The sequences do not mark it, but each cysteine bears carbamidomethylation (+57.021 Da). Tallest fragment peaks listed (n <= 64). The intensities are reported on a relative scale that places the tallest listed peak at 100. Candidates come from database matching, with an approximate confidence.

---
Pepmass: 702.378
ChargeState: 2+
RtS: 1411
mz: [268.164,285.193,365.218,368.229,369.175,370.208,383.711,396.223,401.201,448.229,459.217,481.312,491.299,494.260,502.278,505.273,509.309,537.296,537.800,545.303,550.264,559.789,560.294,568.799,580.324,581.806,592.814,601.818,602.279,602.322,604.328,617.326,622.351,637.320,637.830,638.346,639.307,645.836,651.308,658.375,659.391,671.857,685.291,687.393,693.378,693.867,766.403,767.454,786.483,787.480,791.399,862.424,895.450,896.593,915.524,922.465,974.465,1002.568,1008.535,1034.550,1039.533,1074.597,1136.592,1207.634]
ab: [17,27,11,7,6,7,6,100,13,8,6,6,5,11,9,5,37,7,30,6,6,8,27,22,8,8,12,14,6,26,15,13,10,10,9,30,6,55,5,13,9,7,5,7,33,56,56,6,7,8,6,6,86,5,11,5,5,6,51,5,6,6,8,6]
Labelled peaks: b3 at 268.164, y3 at 365.218, a4 at 368.229, internal GAQL at 370.208, y7(2+) at 383.711, b4 at 396.223, y8(2+) at 448.229, a5 at 481.312, b5-H2O at 491.299, y4 at 494.260, b5 at 509.309, y10-H2O(2+) at 559.789, y10-NH3(2+) at 560.294, y10(2+) at 568.799, y11(2+) at 604.328, y5 at 622.351, b6 at 638.346, precursor-H2O(2+) at 693.378, precursor-NH3(2+) at 693.867, y7 at 766.403, y8 at 895.450, y9 at 1008.535, b10 at 1039.533, y10 at 1136.592, y11 at 1207.634
Best candidate: [Delta:H(2)C(2)]-IGAQLEGSKEFAK [0.15]; [Delta:H(2)C(2)]-LGAQLEGSKEFAK [0.15]
These differ only by I and L, which have the same mass.

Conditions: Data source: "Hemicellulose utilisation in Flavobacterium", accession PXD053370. Source species: Flavobacterium sp. F52. Conditions of this sample: material: whole cells; medium: minimal A medium with glucose. The peptides come from proteins digested with trypsin. Instrument: Orbitrap Fusion.